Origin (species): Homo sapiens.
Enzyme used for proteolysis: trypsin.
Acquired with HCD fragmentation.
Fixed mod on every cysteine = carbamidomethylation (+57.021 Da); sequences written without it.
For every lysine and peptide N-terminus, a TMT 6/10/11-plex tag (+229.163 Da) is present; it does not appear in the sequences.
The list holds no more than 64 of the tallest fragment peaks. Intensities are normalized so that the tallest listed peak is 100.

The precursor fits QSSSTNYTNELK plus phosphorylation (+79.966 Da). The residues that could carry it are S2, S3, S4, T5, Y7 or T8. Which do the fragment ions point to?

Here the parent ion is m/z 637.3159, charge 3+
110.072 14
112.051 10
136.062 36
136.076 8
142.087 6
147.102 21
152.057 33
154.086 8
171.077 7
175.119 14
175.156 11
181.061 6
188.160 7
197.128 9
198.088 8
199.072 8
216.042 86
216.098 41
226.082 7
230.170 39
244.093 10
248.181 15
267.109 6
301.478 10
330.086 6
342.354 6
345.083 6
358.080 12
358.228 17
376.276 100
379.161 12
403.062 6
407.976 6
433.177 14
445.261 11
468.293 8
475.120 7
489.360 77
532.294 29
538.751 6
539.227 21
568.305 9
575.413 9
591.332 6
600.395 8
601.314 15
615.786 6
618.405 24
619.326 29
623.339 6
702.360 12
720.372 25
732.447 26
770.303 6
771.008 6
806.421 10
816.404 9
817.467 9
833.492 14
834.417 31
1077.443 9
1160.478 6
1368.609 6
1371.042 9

So it is Y7: QSSSTNY[Phospho]TNELK. Looking at y5+ at 833.492 and b7+ at 1077.443, the match is with Y7, not with T8. Y7, not T5, is consistent with b5+ at 720.372 and b6+ at 834.417. Supporting ion data: b4+ at 619.326, b5+ at 720.372 and b6+ at 834.417. Fit: Y7, not S4.

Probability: 99%
Assigned peaks: {"376.276": "y1+", "489.360": "y2+", "618.405": "y3+", "732.447": "y4+", "833.492": "y5+", "358.228": "b1+", "445.261": "b2+", "532.294": "b3+", "619.326": "b4+", "720.372": "b5+", "834.417": "b6+", "1077.443": "b7+", "600.395": "y3-H2O+", "601.314": "b4-H2O+", "702.360": "b5-H2O+", "816.404": "b6-H2O+", "1160.478": "b8-H2O+", "591.332": "a4+", "806.421": "a6+", "198.088": "internal TN-H2O", "216.098": "internal TN", "226.082": "internal NE-H2O", "244.093": "internal NE", "330.086": "internal NY[Phospho]-CO", "345.083": "internal Y[Phospho]T", "358.080": "internal NY[Phospho]", "136.076": "imm Y", "216.042": "imm Y(ph)", "230.170": "tag ion"}